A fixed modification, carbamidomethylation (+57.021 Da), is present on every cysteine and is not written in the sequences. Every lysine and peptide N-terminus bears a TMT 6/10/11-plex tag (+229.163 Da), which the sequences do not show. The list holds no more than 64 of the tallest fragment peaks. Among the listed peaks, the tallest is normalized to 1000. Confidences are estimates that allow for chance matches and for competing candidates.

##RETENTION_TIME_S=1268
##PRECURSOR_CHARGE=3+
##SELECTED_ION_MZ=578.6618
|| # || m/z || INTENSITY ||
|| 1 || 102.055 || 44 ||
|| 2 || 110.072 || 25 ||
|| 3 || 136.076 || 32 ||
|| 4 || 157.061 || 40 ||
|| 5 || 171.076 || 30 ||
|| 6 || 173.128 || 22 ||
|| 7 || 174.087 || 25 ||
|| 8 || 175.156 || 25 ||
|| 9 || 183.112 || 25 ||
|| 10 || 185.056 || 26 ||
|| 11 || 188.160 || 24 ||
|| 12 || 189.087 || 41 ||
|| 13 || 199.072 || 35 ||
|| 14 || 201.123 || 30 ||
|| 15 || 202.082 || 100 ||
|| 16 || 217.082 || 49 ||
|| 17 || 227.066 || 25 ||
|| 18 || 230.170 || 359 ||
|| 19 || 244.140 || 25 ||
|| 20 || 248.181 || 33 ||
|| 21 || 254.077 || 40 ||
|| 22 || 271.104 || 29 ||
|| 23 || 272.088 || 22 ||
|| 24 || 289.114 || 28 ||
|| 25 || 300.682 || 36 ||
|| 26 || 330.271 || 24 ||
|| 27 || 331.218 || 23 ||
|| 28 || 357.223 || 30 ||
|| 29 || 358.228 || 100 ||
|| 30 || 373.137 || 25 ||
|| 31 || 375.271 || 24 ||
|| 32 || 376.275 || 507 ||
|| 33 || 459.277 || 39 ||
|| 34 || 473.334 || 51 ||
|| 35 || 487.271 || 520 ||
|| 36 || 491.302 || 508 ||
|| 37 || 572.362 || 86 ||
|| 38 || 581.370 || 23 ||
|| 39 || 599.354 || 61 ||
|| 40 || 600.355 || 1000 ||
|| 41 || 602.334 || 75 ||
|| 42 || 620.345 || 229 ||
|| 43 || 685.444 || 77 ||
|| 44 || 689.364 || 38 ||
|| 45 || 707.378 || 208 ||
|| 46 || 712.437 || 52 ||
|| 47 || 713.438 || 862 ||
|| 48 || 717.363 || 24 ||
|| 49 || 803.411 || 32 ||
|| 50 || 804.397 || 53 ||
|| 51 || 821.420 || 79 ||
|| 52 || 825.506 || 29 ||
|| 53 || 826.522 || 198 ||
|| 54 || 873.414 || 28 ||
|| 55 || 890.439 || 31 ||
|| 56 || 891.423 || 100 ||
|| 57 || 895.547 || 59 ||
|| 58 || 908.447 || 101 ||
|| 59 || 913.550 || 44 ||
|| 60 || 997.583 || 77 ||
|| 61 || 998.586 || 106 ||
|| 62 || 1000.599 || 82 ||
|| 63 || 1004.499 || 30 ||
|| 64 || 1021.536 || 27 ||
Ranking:
1) QELILSNSEDK, probability 99%
PTMs: only the fixed ones; Formula: C69[13C]8H130N16[15N]2O26; Theoretical neutral mass: 1732.9613 Da; Matched intensity: 85%; Bonds covered: 10 of 10; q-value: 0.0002; Neutral mass: 1732.964 Da
Peak identities: [(102.055, "immonium E"), (173.128, "int(LS-CO)"), (174.087, "int(SN-CO)"), (183.112, "int(LS-H2O)"), (189.087, "int(SE-CO)"), (199.072, "int(SE-H2O)"), (201.123, "int(LS)"), (202.082, "int(SN)"), (217.082, "int(SE)"), (230.170, "cleaved tag"), (271.104, "int(SNS-H2O)"), (289.114, "int(SNS)"), (358.228, "b1"), (376.275, "y1"), (459.277, "a2"), (487.271, "b2"), (491.302, "y2"), (572.362, "a3"), (600.355, "b3"), (602.334, "y3-H2O"), (620.345, "y3"), (685.444, "a4"), (689.364, "y4-H2O"), (707.378, "y4"), (713.438, "b4"), (803.411, "y5-H2O"), (804.397, "y5-NH3"), (821.420, "y5"), (826.522, "b5"), (890.439, "y6-H2O"), (891.423, "y6-NH3"), (895.547, "b6-H2O"), (908.447, "y6"), (913.550, "b6"), (1004.499, "y7-NH3"), (1021.536, "y7")]

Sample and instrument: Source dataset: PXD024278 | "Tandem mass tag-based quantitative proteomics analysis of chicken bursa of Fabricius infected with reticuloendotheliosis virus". The sample under study is from Gallus gallus. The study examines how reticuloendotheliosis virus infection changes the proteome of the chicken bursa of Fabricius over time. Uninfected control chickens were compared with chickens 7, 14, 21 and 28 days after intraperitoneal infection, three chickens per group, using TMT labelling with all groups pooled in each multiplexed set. Sample conditions: strain: specific-pathogen-free chicken; material: bursa of Fabricius; fraction: 5. Protein digestion was performed with trypsin. Data were collected with HCD fragmentation on Q Exactive Plus.